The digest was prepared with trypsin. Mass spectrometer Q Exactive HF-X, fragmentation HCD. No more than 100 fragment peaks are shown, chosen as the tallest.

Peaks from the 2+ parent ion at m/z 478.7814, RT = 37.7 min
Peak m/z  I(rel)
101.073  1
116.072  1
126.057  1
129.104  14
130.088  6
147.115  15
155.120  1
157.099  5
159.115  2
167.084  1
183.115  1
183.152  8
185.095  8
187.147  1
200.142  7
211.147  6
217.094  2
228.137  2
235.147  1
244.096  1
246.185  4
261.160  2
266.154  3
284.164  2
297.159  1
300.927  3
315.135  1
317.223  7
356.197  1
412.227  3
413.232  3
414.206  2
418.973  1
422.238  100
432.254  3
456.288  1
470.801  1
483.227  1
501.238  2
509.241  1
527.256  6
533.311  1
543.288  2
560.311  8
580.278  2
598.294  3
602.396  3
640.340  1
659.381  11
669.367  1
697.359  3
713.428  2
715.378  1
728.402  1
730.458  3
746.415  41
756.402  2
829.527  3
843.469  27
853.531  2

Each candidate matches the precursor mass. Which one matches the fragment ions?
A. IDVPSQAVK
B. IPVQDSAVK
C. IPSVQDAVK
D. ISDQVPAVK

C, that is, IPSVQDAVK. Matched b and y ions per candidate: 6 for A, 8 for B, 11 for C and 6 for D.

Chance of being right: 99%
Identified fragments: {"Imm-Q": 101.07, "y1-H2O": 129.10, "y1-NH3": 130.09, "y1": 147.12, "PS-CO internal": 157.10, "PS-H2O internal": 167.08, "a2": 183.15, "PS internal": 185.10, "VQ-CO internal": 200.14, "b2": 211.15, "VQ internal": 228.14, "QD internal": 244.10, "y2": 246.19, "PSV-H2O internal": 266.15, "PSV internal": 284.16, "QDA internal": 315.14, "y3": 317.22, "PSVQ internal": 412.23, "y8-H2O++": 413.23, "VQDA internal": 414.21, "y8++": 422.24, "y4": 432.25, "PSVQD internal": 527.26, "y5-NH3": 543.29, "y5": 560.31, "PSVQDA internal": 598.29, "b6": 640.34, "y6": 659.38, "y7-H2O": 728.40, "y7": 746.42, "y8": 843.47}